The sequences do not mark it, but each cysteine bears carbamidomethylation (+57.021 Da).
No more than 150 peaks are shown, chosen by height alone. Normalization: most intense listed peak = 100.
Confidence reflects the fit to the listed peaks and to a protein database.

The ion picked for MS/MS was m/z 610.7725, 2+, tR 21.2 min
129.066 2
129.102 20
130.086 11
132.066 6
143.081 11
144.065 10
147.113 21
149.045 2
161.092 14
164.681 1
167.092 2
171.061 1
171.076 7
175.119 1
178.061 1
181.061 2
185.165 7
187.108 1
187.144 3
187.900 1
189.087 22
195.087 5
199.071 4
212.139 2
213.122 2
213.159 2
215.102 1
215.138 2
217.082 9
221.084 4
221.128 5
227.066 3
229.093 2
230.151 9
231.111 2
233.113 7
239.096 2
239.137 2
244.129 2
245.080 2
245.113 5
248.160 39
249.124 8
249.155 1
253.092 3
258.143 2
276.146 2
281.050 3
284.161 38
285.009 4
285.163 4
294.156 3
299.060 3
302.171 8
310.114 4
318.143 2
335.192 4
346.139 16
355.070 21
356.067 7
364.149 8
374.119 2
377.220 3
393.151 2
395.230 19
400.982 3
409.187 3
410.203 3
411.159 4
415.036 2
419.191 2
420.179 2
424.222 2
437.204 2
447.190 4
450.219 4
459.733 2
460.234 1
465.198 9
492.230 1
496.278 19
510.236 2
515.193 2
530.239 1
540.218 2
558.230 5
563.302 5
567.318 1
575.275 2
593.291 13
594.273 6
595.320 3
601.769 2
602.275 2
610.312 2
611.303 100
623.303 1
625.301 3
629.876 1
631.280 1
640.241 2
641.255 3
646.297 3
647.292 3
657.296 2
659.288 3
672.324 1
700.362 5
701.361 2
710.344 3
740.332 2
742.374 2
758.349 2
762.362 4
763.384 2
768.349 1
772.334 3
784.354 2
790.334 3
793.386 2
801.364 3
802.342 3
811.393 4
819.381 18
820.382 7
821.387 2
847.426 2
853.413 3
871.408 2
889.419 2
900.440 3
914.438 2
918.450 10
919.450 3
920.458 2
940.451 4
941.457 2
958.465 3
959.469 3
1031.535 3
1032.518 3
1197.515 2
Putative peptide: EDEFHIDSTK [very high, 99%]
Mods: none | Molecular formula: C52H77N13O21 | Share of listed intensity explained: 19% | Backbone bonds with an ion: 7 of 9 | Precursor neutral mass: 1219.530 Da
Peak labels:
129.102 → y1-H2O
130.086 → y1-NH3
147.113 → y1
217.082 → a2
227.066 → b2-H2O
230.151 → y2-H2O
248.160 → y2
335.192 → y3
374.119 → b3
424.222 → y7++
450.219 → y4
563.302 → y5
601.769 → prec-H2O++
602.275 → prec-H2O++ isotope
640.241 → b5-H2O
700.362 → y6
701.361 → y6 isotope
847.426 → y7
958.465 → y8-H2O
959.469 → y8-H2O isotope

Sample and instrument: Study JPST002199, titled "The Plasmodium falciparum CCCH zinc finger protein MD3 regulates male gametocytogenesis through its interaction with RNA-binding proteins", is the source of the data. Recorded for this sample: organism: Plasmodium falciparum. Proteins were digested with trypsin. Fragmentation method: HCD.